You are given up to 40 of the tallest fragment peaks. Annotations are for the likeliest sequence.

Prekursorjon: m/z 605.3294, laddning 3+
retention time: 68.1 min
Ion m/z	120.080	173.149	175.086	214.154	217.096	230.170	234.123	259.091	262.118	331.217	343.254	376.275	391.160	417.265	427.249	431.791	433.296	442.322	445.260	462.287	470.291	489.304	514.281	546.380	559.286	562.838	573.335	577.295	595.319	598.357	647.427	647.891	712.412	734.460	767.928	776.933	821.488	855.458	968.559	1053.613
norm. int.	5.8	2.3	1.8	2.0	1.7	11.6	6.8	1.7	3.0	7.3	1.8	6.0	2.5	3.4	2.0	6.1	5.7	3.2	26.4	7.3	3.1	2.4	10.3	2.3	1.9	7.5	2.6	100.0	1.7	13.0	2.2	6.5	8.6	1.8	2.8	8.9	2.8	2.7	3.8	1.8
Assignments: 376.275: y1 +K[TMT6plex], 431.791: y3++ +EK[TMT6plex], 489.304: y4++ +D, 562.838: y5++ +F, 598.357: y6++ +A, 647.891: y7++ +V, 712.412: y8++ +E, 776.933: y9++ +E, 262.118: b2 +NF, 391.160: b3 +E, 767.928: y9-H2O++, 234.123: a2, 120.080: immonium F, 230.170: tag ion
Top hit: NFEEVAFDEK[TMT6plex]K[TMT6plex] (confidence 99%)
Modified residues: a TMT 6/10/11-plex tag on K10 and a TMT 6/10/11-plex tag on K11
Elemental formula: C77[13C]8H130N16[15N]2O25
Calculated mass: 1812.9664 Da
Cleavages seen: 8 of 10
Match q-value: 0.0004
Species: Felis catus

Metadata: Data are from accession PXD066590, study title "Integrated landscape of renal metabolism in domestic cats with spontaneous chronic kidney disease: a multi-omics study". The material is from Felis catus. The study profiles metabolic reprogramming in the kidneys of domestic cats with spontaneous chronic kidney disease, comparing healthy controls, early-stage (IRIS 1/2) and late-stage (IRIS 3/4) CKD. Renal cortex and medulla proteomes were measured with TMT 6-plex multiplexing, with pooled reference channels in every set, alongside serum metabolomics and tissue RNA-seq. Enzymatic digestion was performed using trypsin. Spectrometer: Orbitrap Fusion Lumos.